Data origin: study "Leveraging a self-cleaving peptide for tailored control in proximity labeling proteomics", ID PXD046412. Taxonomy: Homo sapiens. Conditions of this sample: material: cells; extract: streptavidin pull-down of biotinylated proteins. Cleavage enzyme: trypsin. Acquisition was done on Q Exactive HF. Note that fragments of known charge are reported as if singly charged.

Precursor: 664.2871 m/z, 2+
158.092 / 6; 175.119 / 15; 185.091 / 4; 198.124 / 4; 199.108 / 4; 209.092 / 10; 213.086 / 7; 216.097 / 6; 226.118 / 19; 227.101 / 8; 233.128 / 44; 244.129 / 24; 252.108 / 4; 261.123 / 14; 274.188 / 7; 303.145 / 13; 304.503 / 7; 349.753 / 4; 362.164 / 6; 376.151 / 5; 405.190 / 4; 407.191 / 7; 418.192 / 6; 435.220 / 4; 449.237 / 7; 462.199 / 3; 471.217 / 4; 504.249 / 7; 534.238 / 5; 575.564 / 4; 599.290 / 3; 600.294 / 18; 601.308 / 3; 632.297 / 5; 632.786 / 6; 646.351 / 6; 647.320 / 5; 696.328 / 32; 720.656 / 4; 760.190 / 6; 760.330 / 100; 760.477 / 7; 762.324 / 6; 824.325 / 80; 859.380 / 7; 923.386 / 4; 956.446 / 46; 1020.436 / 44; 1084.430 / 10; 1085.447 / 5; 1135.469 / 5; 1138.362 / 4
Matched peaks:
175.119 → y(1)
824.325 → y(6)
1084.430 → y(8)
244.129 → b(2)
504.249 → b(4)
601.308 → b(5)
859.380 → b(7)
158.092 → y(1)-NH3
405.190 → y(3)-CH4SO
760.330 → y(6)-CH4SO
923.386 → y(7)-CH4SO
1020.436 → y(8)-CH4SO
1135.469 → y(9)-CH4SO
226.118 → b(2)-H2O
227.101 → b(2)-NH3
376.151 → DPY internal
Candidates, best first:
  KDPYPEEM[Oxidation]M[Oxidation]R (prob. 99%)
Modified residues: oxidation on M8 and oxidation on M9 | Monoisotopic mass: 1326.5584 Da | Share of listed intensity explained: 51% | Cleavages seen: 5 of 9 | Protein match: Tight junction protein 1 (TJP1, Q07157) | Protein positions: 1005-1014 | Taxon: Homo sapiens | Measured neutral mass: 1326.560 Da | Stretches of unproven order: K1-D2, P3-Y4